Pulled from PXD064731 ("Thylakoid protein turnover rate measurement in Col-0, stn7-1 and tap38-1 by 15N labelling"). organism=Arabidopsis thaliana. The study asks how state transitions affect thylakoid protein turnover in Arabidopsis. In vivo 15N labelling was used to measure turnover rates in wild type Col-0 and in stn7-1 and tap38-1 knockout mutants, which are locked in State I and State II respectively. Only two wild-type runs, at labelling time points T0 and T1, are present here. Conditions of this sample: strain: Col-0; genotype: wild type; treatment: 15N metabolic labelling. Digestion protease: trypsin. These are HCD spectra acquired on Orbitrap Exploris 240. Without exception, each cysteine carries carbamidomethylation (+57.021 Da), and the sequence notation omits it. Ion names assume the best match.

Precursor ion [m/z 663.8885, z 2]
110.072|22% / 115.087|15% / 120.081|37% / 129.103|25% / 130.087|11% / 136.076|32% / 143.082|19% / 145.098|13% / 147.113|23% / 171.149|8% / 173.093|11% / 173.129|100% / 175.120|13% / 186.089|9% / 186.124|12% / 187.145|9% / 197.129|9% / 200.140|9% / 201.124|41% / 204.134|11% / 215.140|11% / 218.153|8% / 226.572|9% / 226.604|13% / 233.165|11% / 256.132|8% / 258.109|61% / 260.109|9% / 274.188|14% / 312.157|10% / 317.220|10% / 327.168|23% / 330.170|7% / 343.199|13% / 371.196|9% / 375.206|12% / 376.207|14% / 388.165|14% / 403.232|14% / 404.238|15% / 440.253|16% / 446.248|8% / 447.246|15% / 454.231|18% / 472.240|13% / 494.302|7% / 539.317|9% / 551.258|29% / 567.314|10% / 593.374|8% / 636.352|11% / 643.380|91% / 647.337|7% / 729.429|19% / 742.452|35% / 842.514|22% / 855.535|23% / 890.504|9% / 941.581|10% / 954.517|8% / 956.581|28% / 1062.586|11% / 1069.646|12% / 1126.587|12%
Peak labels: [(147.11, "y1 +K"), (204.13, "y2 +G"), (317.22, "y3 +I"), (643.38, "y7"), (742.45, "y8 +V"), (855.54, "y9 +L"), (956.58, "y10 +T"), (143.08, "b2 +AA"), (258.11, "b3 +D"), (371.20, "b4 +L"), (472.24, "b5 +T"), (129.10, "y1-H2O"), (130.09, "y1-NH3"), (186.12, "y2-H2O"), (454.23, "b5-H2O"), (567.31, "b6-H2O"), (115.09, "a2"), (343.20, "a4"), (256.13, "int PSA"), (312.16, "int DLT-H2O"), (327.17, "int PSAA"), (330.17, "int DLT"), (440.25, "int PSAAI")]
Interpretation: AADLTLVPSAAIGK (0.99)
Theoretical neutral mass: 1325.7555 Da; Mass error: +5.3 ppm; Backbone bonds with an ion: 9 of 13; Precursor neutral mass: 1325.762 Da; Order not shown by the fragments: P8-A11